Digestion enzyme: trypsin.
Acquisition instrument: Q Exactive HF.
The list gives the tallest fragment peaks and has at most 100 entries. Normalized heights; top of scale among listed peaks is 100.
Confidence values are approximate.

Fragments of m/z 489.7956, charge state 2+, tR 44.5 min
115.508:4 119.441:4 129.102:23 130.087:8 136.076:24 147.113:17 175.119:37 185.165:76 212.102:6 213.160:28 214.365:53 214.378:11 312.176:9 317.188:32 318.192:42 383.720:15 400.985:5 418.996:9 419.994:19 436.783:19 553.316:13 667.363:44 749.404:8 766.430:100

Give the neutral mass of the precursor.
Evaluating 2 × (m/z − 1.00728) gives 977.577 Da.

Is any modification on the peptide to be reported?
None to report.

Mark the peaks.
175.119,y1
185.165,a2
213.160,b2
312.176,y2
383.720,y6²⁺
553.316,y4
667.363,y5
749.404,y6-NH3
766.430,y6

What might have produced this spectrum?
VIVNQLHR
ID confidence: 0.99

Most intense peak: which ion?
The ion observed at m/z 766.430 is y6. It represents the last 6 residues (VNQLHR), charge 1+.

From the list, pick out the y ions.
y1, y2, y4, y5 and y6.

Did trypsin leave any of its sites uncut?
None.